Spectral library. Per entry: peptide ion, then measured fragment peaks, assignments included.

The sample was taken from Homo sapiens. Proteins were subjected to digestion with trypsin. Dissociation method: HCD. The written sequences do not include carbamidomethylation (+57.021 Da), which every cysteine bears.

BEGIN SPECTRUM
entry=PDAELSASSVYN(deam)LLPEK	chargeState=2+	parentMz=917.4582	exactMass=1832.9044
mass;RA;annotation
120.081;64;
129.102;67;y1-H2O
130.086;58;y1-NH3
136.076;43;imm Y
147.113;133;y1
159.076;28;int SA
185.092;111;a2
187.071;40;int DA
199.107;62;int PE-CO
201.087;73;int AE
201.123;28;int LS
213.087;433;b2
227.102;163;int PE
256.128;33;a3
258.144;37;y2-H2O
276.155;67;y2
284.124;436;b3
314.170;66;int AEL
316.114;82;int DAE
355.197;51;y3-H2O
367.161;81;
373.207;999;y3
383.192;27;
385.171;150;a4
392.180;32;int YN(deam)L
395.155;78;b4-H2O
413.166;636;b4
424.182;42;
465.160;27;
486.292;163;y4
498.255;157;a5
500.198;39;
508.239;33;b5-H2O
526.250;242;b5
553.224;65;
595.271;62;b6-H2O
599.375;98;y5
613.283;86;b6
647.301;31;
656.325;31;a7
665.317;30;
666.309;59;b7-H2O
684.319;58;b7
710.297;30;
714.402;56;y6
753.340;28;b8-H2O
771.352;38;b8
805.370;51;
823.383;57;
840.368;33;b9-H2O
877.466;91;y7
936.468;50;
939.441;43;b10-H2O
976.536;46;y8
1063.566;124;y9
1150.597;211;y10
1221.636;173;y11
1235.541;65;b12
1308.667;413;y12
1421.750;155;y13
1550.798;42;y14
1621.828;31;y15
1622.832;41;y15 isotope
1736.863;29;y16
END SPECTRUM
Probability correct: 99%

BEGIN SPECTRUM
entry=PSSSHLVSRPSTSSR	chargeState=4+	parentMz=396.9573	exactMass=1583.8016
mass;RA;annotation
101.071;115;
102.055;68;
110.072;432;imm H
128.082;100;
129.066;369;
129.102;232;
130.086;135;
146.093;113;
147.113;159;
159.077;58;
167.082;58;b2-H2O
173.129;93;
175.119;84;y1
195.077;103;
199.181;999;
204.134;60;
211.119;70;
212.064;62;
212.079;107;
212.103;171;
216.098;67;
223.072;104;
227.175;168;
234.614;182;
239.114;136;
240.098;493;
248.107;66;
257.124;85;
324.119;88;
340.161;67;
341.146;135;b4-H2O
353.156;65;
407.228;77;
409.557;103;y11+++
432.565;67;
435.201;111;
435.527;92;
438.568;73;y12+++
439.229;172;y8++
441.203;265;
446.868;73;
447.207;144;
453.730;86;
454.204;186;
463.213;86;
467.580;92;y13+++
472.216;130;
483.212;63;
487.740;76;
487.920;63;
488.763;636;y9++
490.585;62;
491.726;169;
496.213;62;b5
496.591;470;y14+++
500.226;60;
533.241;58;
541.741;68;
542.246;133;
545.305;447;y10++
550.747;79;
613.831;97;y11++
634.314;92;y6
657.348;63;y12++
END SPECTRUM
Probability correct: 99%